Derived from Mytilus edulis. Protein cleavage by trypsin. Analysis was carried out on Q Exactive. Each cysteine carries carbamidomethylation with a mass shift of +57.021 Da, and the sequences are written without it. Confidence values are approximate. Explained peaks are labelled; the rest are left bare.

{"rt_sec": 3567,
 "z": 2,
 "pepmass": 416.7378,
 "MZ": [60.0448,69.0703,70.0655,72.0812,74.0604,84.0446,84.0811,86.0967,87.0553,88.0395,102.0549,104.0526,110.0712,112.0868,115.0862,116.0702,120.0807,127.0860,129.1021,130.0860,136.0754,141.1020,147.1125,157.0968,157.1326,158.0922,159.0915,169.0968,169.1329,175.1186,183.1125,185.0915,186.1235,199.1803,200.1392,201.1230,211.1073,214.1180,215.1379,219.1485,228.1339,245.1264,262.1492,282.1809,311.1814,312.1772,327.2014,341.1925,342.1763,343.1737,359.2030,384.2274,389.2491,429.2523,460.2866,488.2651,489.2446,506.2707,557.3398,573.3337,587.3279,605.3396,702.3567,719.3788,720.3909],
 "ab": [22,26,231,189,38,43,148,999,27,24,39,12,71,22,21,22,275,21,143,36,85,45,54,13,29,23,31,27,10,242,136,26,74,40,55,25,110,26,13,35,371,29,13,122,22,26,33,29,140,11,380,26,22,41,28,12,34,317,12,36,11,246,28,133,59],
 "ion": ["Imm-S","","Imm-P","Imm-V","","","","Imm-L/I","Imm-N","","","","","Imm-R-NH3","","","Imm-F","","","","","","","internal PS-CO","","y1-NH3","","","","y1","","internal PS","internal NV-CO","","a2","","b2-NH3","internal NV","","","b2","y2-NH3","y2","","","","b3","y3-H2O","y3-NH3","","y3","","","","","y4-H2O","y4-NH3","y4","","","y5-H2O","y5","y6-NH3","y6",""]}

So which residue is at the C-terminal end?
R (arginine).

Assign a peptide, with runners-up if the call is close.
{"LNVFPSR": "near certain, 99%"}

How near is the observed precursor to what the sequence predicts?
Theoretical m/z = 416.7374, thus error = +0.9 ppm.

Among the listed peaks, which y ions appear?
y1, y2, y3, y4, y5 and y6.

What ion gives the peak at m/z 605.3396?
m/z 605.3396 is identified as y5, representing the last 5 residues (VFPSR), charge 1+.

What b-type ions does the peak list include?
b2 and b3.